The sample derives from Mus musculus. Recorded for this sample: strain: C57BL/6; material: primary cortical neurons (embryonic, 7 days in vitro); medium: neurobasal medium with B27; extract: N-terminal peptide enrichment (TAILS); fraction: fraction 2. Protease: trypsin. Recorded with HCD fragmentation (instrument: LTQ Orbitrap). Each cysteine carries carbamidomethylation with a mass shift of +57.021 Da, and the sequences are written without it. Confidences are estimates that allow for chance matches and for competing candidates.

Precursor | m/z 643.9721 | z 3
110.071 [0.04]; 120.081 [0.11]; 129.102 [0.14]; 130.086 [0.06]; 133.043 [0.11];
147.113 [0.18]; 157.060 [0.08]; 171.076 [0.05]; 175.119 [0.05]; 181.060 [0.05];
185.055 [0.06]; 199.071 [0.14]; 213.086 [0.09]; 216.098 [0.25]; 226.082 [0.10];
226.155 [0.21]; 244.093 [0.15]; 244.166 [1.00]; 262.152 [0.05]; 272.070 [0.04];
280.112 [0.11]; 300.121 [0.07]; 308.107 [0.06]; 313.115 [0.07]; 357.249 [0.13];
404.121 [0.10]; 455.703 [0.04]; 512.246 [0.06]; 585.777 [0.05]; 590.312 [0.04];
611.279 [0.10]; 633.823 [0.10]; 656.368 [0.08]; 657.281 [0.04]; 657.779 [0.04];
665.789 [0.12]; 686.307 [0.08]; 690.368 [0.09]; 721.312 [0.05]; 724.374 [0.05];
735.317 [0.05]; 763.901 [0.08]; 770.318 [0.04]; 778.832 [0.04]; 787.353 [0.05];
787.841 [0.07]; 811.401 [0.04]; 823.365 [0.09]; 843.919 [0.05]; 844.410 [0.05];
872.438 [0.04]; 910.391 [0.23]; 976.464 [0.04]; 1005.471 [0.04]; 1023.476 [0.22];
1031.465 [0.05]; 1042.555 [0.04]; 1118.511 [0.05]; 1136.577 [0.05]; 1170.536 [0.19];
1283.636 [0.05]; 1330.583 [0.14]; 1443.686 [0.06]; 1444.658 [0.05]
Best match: NECFLSHK[+28.0313]DDSPDLPK, 0.85
Modifications: dimethylation on K8 | Formula: C83H128N22O29S | Theoretical neutral mass: 1928.8938 Da | Precursor mass error: +0.3 ppm | Explained intensity: 56% | Bond coverage: 10 of 15 | Neutral mass: 1928.894 Da | Order taken from the database: N1-E2, K8-D10, S11-D13
Fragment matches: y1 +K = 147.113; y2 +P = 244.166; y3 +L = 357.249; y6 +SPD = 656.368; y9 +K[+28.0313]DD = 1042.555; y10++ +H = 590.312; y11++ +S = 633.823; y12++ +L = 690.368; y13++ +F = 763.901; y14++ +C = 843.919; b2 +NE = 244.093; b3 +C = 404.121; y1-H2O = 129.102; y1-NH3 = 130.086; y2-H2O = 226.155; b2-H2O = 226.082; b12-NH3++ = 721.312; b13-NH3++ = 778.832; a2 = 216.098; int(PD) = 213.086; int(CF-CO) = 280.112; int(DSP) = 300.121; int(CF) = 308.107; immonium H = 110.071; immonium F = 120.081; immonium C(cam) = 133.043